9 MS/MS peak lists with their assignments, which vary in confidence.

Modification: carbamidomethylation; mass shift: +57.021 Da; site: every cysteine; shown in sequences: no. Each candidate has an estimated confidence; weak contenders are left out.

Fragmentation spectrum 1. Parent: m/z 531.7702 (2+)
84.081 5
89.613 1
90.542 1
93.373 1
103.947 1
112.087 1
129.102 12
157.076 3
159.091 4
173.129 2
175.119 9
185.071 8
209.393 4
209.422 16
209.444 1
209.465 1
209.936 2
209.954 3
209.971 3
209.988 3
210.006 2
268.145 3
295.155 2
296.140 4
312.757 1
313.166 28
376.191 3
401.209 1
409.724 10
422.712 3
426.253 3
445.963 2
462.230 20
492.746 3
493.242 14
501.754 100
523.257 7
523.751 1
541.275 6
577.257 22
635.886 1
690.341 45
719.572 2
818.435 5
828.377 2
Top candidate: unidentified

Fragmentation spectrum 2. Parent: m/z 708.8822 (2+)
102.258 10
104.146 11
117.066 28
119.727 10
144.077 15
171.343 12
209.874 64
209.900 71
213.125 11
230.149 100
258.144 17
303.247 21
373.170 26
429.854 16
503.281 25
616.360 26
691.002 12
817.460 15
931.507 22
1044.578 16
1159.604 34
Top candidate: unassigned

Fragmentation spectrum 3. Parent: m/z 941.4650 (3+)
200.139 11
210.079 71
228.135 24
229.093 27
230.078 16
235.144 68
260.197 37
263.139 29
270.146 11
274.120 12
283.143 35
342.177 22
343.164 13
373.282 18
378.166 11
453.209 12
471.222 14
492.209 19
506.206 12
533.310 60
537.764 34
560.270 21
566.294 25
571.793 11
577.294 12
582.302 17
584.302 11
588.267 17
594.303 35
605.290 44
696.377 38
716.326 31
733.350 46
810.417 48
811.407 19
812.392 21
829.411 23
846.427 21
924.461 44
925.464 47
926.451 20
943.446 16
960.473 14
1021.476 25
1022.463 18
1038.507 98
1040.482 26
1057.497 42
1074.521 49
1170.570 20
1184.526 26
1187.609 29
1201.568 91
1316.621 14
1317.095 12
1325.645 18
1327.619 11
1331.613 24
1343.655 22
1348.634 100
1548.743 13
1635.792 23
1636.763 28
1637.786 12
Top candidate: YVDNLQLNNISSIFYNNNYCIIK
Conf.: high
Mods: only the fixed ones | Theoretical neutral mass: 2821.3745 Da | Bonds covered: 19 of 22 | Residues the ladder does not order: Y1-V2, S12-I13, I22-K23
Peak labels:
internal NL-CO: 200.139
internal NL: 228.135
internal NN: 229.093
internal DN: 230.078
a2: 235.144
y2: 260.197
b2: 263.139
internal CI: 274.120
internal LNN: 342.177
internal DNL: 343.164
y3: 373.282
b3: 378.166
internal DNLQ: 471.222
b4: 492.209
internal YNNN: 506.206
y4: 533.310
a5: 577.294
b5-NH3: 588.267
b5: 605.290
y5: 696.377
b6-NH3: 716.326
b6: 733.350
y6: 810.417
y6 13C: 811.407
b7-NH3: 829.411
b7: 846.427
y7: 924.461
y7 13C: 925.464
b8-NH3: 943.446
b8: 960.473
y8-NH3: 1021.476
y8-NH3 13C: 1022.463
y8: 1038.507
b9-NH3: 1057.497
b9: 1074.521
b10-NH3: 1170.570
y9-NH3: 1184.526
b10: 1187.609
y9: 1201.568
y10-NH3: 1331.613
b12-H2O: 1343.655
y10: 1348.634
y12: 1548.743
y13: 1635.792

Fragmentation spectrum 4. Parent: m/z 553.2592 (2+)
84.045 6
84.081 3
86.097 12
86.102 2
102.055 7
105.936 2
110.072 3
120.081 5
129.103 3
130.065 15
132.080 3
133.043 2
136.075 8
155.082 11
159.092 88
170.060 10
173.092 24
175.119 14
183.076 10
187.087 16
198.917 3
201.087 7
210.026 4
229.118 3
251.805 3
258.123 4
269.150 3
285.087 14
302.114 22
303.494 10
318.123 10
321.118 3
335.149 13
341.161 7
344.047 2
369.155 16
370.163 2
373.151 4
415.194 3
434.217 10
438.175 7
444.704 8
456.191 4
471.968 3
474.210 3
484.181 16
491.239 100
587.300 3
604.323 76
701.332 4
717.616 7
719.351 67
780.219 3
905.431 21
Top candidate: no peptide assigned

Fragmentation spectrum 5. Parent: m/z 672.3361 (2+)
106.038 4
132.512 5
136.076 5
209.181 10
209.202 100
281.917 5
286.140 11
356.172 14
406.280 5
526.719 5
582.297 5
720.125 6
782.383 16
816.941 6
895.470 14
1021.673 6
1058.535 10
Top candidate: N[Deamidated]GLYIAEMLYR
Conf.: high
Mods: deamidation on N1 | Theoretical neutral mass: 1342.6591 Da | Bonds covered: 5 of 10 | Residues the ladder does not order: N1-L3, M8-R11
Peak labels:
Y immonium: 136.076
b3: 286.140
y5²⁺: 356.172
y4: 582.297
y6: 782.383
y7: 895.470
y8: 1058.535

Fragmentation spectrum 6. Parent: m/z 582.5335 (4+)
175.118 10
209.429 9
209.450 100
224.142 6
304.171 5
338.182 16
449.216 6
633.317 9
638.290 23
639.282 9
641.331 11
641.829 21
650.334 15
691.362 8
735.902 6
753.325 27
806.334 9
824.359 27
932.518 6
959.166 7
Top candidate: unassigned

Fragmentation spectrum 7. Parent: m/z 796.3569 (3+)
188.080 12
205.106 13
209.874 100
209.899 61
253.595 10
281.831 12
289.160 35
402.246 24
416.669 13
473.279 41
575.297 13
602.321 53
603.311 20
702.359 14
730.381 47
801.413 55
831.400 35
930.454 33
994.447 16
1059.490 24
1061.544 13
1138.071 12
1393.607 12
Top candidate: SKGCGIVEYSSCEEAQEAINR
Conf.: high
Mods: only the fixed ones | Theoretical neutral mass: 2386.0529 Da | Bonds covered: 11 of 20 | Residues the ladder does not order: S1-V7, S10-C12, N20-R21
Peak labels:
y2: 289.160
y3: 402.246
y4: 473.279
y5: 602.321
b7: 702.359
y6: 730.381
y7: 801.413
b8: 831.400
y8: 930.454
b9: 994.447
y9: 1059.490
y12: 1393.607

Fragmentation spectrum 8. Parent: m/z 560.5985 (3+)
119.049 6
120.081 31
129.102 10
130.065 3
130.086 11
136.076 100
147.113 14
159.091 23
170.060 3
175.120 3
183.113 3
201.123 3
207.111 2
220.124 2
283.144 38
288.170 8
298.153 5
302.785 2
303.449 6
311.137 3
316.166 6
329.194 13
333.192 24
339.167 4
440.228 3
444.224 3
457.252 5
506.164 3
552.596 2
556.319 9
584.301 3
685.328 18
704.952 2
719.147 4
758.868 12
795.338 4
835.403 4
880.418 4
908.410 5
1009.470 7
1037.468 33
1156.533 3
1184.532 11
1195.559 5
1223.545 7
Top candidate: none found

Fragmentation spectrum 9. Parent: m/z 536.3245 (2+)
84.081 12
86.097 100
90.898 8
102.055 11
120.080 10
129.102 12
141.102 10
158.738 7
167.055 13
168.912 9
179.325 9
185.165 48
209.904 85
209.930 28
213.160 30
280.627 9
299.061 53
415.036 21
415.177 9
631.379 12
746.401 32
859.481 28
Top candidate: no peptide assigned

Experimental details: The origin of the sample is Plasmodium berghei anka. The study seeks kinetochore and spindle assembly checkpoint proteins in apicomplexan parasites, which lack most canonical kinetochore components. Tagged candidate proteins in Plasmodium berghei were immunoprecipitated and their interacting partners identified by LC-MS/MS, leading to nine new apicomplexan kinetochore proteins. Instrument of acquisition: Q Exactive HF.